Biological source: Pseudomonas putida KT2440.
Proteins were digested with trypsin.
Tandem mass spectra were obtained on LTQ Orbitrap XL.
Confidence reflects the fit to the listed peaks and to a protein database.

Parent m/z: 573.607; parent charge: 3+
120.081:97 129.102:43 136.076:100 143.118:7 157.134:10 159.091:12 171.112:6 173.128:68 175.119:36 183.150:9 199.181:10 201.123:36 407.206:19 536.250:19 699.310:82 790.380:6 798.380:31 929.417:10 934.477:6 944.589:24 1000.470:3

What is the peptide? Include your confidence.
1) AAFGGLMAAMVYETMR (90%)

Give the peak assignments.
120.081 imm(F) | 136.076 imm(Y) | 143.118 int. GL-CO | 171.112 int. GL | 175.119 y1 | 407.206 y3 | 536.250 y4 | 699.310 y5 | 790.380 b9 | 798.380 y6 | 929.417 y7 | 1000.470 y8

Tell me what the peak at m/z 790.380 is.
m/z 790.380 is labelled b9, which refers to the first 9 residues (AAFGGLMAA), charge 1+.